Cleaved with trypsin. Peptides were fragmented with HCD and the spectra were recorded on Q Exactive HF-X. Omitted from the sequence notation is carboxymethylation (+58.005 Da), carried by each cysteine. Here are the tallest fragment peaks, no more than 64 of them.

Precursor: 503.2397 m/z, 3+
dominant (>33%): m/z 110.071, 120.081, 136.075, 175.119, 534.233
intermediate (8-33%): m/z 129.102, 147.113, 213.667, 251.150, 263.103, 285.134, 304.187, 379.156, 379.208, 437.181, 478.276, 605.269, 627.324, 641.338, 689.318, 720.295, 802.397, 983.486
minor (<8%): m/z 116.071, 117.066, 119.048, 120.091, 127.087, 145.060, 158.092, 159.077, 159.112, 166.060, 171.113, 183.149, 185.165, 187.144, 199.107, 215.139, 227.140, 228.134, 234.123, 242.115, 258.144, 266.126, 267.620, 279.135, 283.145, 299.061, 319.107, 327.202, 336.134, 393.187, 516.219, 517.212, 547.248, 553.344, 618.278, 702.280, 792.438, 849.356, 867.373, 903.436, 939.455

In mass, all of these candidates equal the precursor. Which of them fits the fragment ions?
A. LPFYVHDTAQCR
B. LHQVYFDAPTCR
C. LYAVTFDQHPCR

B
A count of matched b and y ions gives 3 for A, 13 for B and 2 for C.

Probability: 0.99
Marked peaks:
120.081 → Imm-F
534.233 → y4+
136.075 → Imm-Y
175.119 → y1+
110.071 → Imm-H
251.150 → b2+
605.269 → y5+
478.276 → b4+
379.208 → b3+
437.181 → y3+
641.338 → b5+
720.295 → y6+
263.103 → internal-FD
267.620 → y4++
516.219 → y4-H2O+
266.126 → internal-HQ
903.436 → b7+
517.212 → y4-NH3+
171.113 → internal-PT-CO
228.134 → internal-QV
336.134 → y2+
158.092 → y1-NH3+
319.107 → y2-NH3+
199.107 → internal-PT
849.356 → y7-H2O+
702.280 → y6-H2O+
867.373 → y7+